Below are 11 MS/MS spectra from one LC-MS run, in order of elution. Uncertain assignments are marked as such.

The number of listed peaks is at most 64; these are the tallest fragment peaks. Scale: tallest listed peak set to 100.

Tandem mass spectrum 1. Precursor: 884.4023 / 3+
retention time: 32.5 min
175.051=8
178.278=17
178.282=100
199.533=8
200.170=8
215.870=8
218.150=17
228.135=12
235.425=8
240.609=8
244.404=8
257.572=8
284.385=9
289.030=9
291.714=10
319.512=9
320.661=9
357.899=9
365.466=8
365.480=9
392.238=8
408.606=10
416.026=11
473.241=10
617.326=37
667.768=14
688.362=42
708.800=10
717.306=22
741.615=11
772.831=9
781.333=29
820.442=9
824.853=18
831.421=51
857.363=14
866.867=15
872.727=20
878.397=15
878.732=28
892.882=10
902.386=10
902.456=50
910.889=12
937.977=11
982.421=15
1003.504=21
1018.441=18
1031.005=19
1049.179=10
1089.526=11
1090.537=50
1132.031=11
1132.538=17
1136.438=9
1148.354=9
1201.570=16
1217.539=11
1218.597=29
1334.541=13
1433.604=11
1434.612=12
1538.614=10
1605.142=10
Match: no reliable match

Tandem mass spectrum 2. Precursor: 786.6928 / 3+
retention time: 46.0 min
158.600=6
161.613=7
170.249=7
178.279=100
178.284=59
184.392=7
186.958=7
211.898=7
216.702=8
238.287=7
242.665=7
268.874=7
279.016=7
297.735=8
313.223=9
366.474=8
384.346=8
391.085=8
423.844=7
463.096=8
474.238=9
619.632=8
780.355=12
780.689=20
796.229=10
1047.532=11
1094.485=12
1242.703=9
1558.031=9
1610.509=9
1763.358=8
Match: unidentified

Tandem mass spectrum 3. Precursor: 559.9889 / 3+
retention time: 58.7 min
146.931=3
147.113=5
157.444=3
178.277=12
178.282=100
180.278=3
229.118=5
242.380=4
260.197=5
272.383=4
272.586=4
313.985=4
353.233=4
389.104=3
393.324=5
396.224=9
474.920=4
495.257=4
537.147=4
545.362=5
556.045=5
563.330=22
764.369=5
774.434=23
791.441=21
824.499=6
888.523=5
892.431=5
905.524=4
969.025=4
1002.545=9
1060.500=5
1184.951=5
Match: IHQLAIDIDNVSVLK 0.95
Bonds covered: 7 of 14
Source protein: Uncharacterized transcriptional regulatory protein YcbL (ycbL, P42244)
Peaks accounted for: 147.113 -> y1 | 260.197 -> y2 | 396.224 -> b7 2+ | 545.362 -> y5 | 563.330 -> b5 | 774.434 -> y7 | 791.441 -> b7 | 1002.545 -> y9

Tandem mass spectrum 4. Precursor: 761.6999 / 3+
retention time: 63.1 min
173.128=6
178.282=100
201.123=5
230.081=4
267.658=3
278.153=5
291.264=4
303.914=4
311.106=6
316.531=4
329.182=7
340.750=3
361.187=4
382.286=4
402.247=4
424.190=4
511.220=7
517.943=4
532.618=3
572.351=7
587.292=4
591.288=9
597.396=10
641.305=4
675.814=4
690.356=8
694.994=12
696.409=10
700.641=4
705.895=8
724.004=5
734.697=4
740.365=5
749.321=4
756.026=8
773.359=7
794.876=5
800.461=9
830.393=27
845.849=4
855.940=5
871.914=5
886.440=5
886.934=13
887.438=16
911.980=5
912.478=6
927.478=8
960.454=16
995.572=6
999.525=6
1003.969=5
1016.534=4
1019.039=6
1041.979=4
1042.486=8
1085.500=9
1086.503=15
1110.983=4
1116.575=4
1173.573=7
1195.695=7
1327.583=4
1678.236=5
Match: ISYM[+15.9949]LADSAAAC[+71.0371]LLTHQEMK 0.90
Source protein: Surfactin synthase subunit 3 (srfAC, Q08787)
Peaks accounted for: 173.128 -> a2 | 201.123 -> b2 | 278.153 -> y2 | 424.190 -> internal YM[+15.9949]L | 511.220 -> b4 | 587.292 -> y9 2+ | 694.994 -> y18 3+ | 724.004 -> y19 3+ | 740.365 -> p-CH4SO 3+ | 756.026 -> p-NH3 3+ | 773.359 -> y6 | 794.876 -> y14 2+ | 830.393 -> y15 2+ | 886.440 -> y7 | 886.934 -> y16 2+ | 887.438 -> y16 2+ 13C | 960.454 -> y17 2+ | 999.525 -> y8 | 1041.979 -> y18 2+ | 1042.486 -> y18 2+ 13C | 1085.500 -> y19 2+ | 1173.573 -> y9

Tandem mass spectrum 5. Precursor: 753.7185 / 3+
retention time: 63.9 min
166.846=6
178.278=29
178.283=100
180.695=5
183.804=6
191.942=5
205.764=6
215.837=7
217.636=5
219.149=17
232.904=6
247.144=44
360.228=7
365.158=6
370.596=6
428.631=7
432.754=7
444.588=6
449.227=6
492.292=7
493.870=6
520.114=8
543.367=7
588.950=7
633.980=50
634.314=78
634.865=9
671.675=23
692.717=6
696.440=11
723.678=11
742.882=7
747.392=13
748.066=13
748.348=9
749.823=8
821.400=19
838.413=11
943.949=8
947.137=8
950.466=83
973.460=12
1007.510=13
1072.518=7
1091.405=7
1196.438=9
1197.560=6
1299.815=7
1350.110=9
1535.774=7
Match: FVIPQNQDVEDFMPKPQVK 0.60
Peaks accounted for: 219.149 -> a2 | 247.144 -> b2 | 360.228 -> b3 | 633.980 -> y16 3+ | 634.314 -> y16 3+ 13C | 671.675 -> y17 3+ | 696.440 -> y6 | 950.466 -> y16 2+

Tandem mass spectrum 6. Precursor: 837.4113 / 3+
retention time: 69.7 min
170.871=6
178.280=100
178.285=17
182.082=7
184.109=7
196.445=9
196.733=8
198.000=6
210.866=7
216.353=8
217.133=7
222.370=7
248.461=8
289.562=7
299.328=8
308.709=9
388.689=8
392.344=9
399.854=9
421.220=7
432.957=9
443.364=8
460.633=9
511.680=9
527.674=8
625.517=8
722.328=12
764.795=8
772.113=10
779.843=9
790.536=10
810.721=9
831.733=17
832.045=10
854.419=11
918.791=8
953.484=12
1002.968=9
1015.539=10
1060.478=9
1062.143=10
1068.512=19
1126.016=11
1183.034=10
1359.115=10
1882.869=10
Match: no confident match

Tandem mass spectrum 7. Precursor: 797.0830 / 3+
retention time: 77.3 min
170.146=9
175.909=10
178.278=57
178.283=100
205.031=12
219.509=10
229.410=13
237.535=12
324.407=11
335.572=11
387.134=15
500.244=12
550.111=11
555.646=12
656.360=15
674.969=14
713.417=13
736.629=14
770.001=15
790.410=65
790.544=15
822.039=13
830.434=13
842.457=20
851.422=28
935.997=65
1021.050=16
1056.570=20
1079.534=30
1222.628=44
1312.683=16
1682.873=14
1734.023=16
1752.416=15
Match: no peptide assigned

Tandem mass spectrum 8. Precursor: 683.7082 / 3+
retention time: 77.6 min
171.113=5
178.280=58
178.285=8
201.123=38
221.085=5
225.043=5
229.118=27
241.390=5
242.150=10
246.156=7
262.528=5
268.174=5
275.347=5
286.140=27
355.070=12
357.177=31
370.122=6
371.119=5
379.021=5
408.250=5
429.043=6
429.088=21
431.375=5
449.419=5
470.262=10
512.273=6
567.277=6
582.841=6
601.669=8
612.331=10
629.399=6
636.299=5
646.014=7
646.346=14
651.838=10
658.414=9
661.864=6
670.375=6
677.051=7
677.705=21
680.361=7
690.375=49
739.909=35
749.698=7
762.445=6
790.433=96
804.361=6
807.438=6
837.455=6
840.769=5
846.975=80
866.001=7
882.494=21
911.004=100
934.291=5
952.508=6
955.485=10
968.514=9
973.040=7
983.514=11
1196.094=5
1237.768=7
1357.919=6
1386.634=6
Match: no peptide assigned

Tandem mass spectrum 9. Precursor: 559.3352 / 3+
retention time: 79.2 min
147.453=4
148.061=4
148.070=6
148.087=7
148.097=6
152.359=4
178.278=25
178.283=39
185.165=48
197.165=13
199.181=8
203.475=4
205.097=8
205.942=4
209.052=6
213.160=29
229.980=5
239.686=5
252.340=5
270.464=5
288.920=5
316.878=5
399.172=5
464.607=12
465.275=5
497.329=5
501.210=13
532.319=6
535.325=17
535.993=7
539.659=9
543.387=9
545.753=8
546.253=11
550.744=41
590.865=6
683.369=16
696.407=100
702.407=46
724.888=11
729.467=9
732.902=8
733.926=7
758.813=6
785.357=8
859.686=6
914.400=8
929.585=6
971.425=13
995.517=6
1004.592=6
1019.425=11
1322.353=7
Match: none found

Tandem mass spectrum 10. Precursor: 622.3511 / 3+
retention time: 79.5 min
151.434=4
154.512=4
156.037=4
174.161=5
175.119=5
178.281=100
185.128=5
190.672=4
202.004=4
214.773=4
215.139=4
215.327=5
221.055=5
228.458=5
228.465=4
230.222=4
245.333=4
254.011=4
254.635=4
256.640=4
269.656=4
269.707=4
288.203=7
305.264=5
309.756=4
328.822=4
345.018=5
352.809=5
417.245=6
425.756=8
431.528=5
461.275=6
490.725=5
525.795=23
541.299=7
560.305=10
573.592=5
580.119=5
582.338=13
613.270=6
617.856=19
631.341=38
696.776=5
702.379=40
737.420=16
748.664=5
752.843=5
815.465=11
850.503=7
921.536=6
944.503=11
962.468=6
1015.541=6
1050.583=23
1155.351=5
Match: not identified

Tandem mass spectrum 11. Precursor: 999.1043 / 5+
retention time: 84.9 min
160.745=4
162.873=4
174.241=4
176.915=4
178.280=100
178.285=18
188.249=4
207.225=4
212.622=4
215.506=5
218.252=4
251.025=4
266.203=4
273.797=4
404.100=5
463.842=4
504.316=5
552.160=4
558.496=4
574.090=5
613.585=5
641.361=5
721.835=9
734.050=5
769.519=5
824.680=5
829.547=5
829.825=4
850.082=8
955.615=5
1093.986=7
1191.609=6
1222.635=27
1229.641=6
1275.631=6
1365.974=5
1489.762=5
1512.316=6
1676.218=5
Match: not identified

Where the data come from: The material is from Bacillus subtilis subsp. subtilis str. 168. The digest was prepared with trypsin. Spectrometer: Orbitrap Fusion Lumos.